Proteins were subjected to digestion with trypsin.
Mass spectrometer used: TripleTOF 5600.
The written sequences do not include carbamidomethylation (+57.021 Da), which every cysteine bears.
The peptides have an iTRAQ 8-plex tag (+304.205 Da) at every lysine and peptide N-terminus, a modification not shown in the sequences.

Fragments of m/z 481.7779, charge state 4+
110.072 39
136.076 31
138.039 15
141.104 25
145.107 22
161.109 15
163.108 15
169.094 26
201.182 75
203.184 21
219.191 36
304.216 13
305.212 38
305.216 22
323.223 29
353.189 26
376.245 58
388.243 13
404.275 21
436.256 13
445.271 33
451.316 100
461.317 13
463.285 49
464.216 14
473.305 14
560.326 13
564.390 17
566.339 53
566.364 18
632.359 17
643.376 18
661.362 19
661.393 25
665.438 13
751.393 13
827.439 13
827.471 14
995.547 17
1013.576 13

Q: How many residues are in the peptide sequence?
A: Length: 13 residues.

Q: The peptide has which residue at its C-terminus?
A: Lysine, i.e. K.

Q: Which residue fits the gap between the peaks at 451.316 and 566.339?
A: Measured gap 115.023 versus residue mass 115.027: a match to aspartate (D).

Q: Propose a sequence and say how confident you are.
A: ASPTPSPAVFVDK
Confidence: confident, 99%
Other possibilities: none in contention

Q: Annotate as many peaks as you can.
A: 305.212 intact tag | 376.245 b1 | 445.271 b2-H2O | 451.316 y1 | 463.285 b2 | 560.326 b3 | 566.339 y2 | 632.359 y9^2 | 643.376 b4-H2O | 661.393 b4 | 827.471 b6-H2O | 995.547 b8-H2O | 1013.576 b8

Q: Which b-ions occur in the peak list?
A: b1, b2, b3, b4 and b8.

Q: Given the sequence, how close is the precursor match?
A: By calculation the m/z is 481.7804, which means an error of -5.3 ppm.

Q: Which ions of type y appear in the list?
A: y1, y2 and y9.